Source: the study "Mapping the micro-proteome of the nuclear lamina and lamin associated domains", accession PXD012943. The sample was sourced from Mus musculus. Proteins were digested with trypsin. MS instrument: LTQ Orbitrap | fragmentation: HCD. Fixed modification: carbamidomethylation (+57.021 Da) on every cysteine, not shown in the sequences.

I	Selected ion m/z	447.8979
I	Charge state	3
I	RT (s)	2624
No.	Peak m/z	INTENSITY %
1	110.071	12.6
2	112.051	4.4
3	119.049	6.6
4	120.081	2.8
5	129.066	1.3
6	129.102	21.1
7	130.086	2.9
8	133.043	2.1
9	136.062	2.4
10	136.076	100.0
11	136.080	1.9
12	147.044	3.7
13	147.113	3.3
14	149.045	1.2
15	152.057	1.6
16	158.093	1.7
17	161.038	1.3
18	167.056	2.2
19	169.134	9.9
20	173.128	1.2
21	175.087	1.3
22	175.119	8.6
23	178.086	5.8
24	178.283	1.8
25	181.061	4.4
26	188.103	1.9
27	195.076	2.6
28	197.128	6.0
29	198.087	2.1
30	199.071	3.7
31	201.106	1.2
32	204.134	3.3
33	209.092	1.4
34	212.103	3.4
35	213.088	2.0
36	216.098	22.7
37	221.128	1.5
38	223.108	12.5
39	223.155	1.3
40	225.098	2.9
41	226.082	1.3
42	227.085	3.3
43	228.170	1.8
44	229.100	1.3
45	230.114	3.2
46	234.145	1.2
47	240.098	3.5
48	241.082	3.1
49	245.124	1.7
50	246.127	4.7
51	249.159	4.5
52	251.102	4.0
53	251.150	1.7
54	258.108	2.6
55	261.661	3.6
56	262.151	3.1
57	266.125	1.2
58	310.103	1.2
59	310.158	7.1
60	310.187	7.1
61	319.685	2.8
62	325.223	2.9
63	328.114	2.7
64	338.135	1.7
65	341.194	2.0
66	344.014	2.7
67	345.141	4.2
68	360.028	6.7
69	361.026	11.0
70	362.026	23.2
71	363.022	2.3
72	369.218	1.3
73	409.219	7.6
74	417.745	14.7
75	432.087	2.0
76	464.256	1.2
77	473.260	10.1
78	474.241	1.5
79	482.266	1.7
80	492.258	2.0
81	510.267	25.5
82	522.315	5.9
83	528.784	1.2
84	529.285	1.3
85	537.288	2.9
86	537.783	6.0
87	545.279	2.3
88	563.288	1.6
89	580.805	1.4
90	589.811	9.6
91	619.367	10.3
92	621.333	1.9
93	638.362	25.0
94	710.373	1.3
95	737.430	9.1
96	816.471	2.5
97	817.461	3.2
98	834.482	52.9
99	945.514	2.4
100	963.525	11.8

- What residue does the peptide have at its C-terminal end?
  Arginine, symbol R.

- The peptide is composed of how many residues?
  11 residues long.

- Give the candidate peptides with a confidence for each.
  YSQEPVKTFSR
Est. probability: 0.99
Lower-ranked matches: none

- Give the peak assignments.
    175.12 y1
  262.15 y2
  409.22 y3
  510.27 y4
  638.36 y5
  319.69 y5^2+
  737.43 y6
  369.22 y6^2+
  834.48 y7
  417.75 y7^2+
  963.53 y8
  482.27 y8^2+
  589.81 y10^2+
  251.10 b2
  158.09 y1-17
  245.12 y2-17
  492.26 y4-18
  621.33 y5-17
  816.47 y7-18
  817.46 y7-17
  945.51 y8-18
  473.26 y8-18^2+
  537.29 y9-18^2+
  537.78 y9-17^2+
  580.81 y10-18^2+
  223.11 a2
  169.13 internal PV-28
  188.10 internal SQ-28
  197.13 internal PV
  198.09 internal SQ-18
  216.10 internal SQ
  228.17 internal VK
  230.11 internal QE-28
  240.10 internal QE-18
  258.11 internal QE
  325.22 internal PVK
  345.14 internal SQE
  120.08 F immonium
  136.08 Y immonium

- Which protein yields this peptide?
  U3 small nucleolar RNA-associated protein 15 homolog (Utp15, Q8C7V3), residues 68 to 78.

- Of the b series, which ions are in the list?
  b2.

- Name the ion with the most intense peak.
  m/z 136.076 is assigned as Y immonium, that is, the immonium ion of tyrosine.